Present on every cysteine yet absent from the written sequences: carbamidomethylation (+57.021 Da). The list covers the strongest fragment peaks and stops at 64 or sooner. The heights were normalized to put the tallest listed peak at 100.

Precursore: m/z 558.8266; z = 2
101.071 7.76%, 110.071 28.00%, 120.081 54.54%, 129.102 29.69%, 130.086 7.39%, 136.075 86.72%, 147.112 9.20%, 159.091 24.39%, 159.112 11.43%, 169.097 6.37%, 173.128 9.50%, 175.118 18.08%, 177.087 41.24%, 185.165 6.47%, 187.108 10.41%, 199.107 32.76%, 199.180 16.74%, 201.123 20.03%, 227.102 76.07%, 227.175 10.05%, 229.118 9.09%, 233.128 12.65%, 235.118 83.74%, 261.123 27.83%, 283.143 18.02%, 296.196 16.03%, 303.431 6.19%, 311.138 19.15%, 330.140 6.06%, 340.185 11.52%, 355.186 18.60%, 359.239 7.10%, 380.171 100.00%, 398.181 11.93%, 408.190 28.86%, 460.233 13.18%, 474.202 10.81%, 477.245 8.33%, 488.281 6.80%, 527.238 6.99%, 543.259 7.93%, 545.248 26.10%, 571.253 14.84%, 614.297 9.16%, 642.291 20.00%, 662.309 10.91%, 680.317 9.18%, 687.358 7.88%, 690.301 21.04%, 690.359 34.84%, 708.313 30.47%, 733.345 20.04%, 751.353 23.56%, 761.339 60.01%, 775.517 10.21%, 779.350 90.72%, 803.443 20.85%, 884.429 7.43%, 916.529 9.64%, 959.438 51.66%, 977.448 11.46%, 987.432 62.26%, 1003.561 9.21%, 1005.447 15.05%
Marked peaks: [(175.12, "y1+ +R"), (359.24, "y3+ +AL"), (488.28, "y4+ +E"), (690.36, "y6+ +MA"), (803.44, "y7+ +L"), (916.53, "y8+ +L"), (1003.56, "y9+ +S"), (201.12, "b2+ +LS"), (296.20, "b3-H2O+"), (173.13, "a2+")]
Peptide: LSLLMAEALR
How sure: 0.90
Molecular formula: C49H89N13O14S
Error: +1.2 ppm
Matched intensity: 10%
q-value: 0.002

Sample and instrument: Cleaved with trypsin. Mass spectrometer used: Q Exactive HF-X.